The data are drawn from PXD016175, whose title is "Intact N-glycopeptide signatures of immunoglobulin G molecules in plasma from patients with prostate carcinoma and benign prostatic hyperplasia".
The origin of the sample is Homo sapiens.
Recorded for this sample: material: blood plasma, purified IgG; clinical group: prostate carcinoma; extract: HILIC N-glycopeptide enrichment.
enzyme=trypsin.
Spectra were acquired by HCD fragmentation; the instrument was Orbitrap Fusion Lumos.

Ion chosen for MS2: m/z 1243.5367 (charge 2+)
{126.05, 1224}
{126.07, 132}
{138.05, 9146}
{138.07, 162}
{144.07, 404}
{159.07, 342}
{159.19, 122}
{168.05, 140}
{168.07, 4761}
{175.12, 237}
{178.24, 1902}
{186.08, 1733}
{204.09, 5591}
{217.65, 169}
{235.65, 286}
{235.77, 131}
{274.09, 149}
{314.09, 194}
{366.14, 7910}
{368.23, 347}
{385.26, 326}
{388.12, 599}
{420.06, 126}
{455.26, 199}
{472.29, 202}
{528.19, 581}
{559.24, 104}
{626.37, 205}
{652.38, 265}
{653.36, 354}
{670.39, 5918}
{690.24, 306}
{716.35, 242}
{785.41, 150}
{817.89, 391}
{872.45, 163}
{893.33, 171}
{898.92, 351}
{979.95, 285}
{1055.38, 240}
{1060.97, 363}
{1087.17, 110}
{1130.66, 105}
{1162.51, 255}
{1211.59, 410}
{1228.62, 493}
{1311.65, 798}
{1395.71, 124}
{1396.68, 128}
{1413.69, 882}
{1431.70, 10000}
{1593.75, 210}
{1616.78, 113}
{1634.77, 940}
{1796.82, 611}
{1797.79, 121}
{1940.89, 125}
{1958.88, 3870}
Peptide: EN(+1257.45)ISDPTSPLR, good, 90%
Molecular formula: C99H164N18O55; Calculated monoisotopic mass: 2485.0589 Da; Matched intensity: 85%; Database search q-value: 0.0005; Species: Homo sapiens; Neutral mass: 2485.059 Da; Order not shown by the fragments: E1-I3, P6-T7, P9-L10
Ions assigned:
* 175.12 = y1
* 385.26 = y3
* 472.29 = y4
* 670.39 = y6
* 785.41 = y7
* 872.45 = y8
* 559.24 = b5
* 368.23 = y3-17
* 455.26 = y4-17
* 652.38 = y6-18
* 653.36 = y6-17
* 138.05 = HexNAc fragment
* 144.07 = HexNAc fragment
* 168.07 = HexNAc-2H2O
* 186.08 = HexNAc-H2O
* 204.09 = HexNAc
* 366.14 = HexHexNAc
* 528.19 = Hex2HexNAc
* 716.35 = Y1^2
* 817.89 = Y2^2
* 898.92 = Y3^2
* 979.95 = Y4^2
* 1060.97 = Y5^2
* 1228.62 = Y0
* 1431.70 = Y1
* 1634.77 = Y2
* 1796.82 = Y3
* 1958.88 = Y4